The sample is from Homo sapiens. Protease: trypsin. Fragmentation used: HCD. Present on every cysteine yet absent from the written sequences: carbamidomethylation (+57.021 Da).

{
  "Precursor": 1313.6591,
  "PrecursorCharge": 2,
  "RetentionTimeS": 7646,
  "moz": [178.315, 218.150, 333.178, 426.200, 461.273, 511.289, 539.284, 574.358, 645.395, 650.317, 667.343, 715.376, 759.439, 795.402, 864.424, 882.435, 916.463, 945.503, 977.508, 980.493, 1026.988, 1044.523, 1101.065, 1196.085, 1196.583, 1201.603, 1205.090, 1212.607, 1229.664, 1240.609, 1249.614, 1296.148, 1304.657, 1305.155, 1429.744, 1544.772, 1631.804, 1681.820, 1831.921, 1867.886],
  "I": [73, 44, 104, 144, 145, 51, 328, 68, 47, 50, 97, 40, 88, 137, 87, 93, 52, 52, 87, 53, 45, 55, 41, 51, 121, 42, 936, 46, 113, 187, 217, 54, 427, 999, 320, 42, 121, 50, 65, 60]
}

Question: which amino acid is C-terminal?
K, lysine.

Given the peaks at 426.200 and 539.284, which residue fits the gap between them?
Between the peaks lies a gap of 113.084, matching leucine or isoleucine (L/I), for which the residue mass is 113.084.

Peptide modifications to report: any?
Yes, report cyclisation to pyroglutamate on the N-terminus.

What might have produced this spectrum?
[-17.0265]-QISNLQQSISDAEQRGENALKDAK 99%

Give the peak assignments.
218.150 [y2+]; 333.178 [y3+]; 461.273 [y4+]; 574.358 [y5+]; 645.395 [y6+]; 759.439 [y7+]; 945.503 [y9+]; 1229.664 [y11+]; 1429.744 [y13+]; 715.376 [y13++]; 1544.772 [y14+]; 1631.804 [y15+]; 1831.921 [y17+]; 916.463 [y17++]; 980.493 [y18++]; 1044.523 [y19++]; 1101.065 [y20++]; 1201.603 [y22++]; 426.200 [b4+]; 539.284 [b5+]; 667.343 [b6+]; 795.402 [b7+]; 882.435 [b8+]; 1681.820 [b15+]; 1867.886 [b17+]; 1026.988 [b19++]; 1205.090 [b22++]; 1240.609 [b23++]; 650.317 [b6-NH3+]; 864.424 [b8-H2O+]; 977.508 [b9-H2O+]; 1196.085 [b22-H2O++]; 1196.583 [b22-NH3++]; 511.289 [a5+]; 1304.657 [prec-H2O++]; 1305.155 [prec-NH3++]

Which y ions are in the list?
y2, y3, y4, y5, y6, y7, y9, y11, y13, y14, y15, y17, y18, y19, y20 and y22.

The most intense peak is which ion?
The signal at m/z 1305.155 corresponds to prec-NH3++, namely the whole peptide after loss of ammonia.

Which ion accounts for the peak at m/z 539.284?
The signal at m/z 539.284 is annotated b5+: the first 5 residues (QISNL), charge 1+.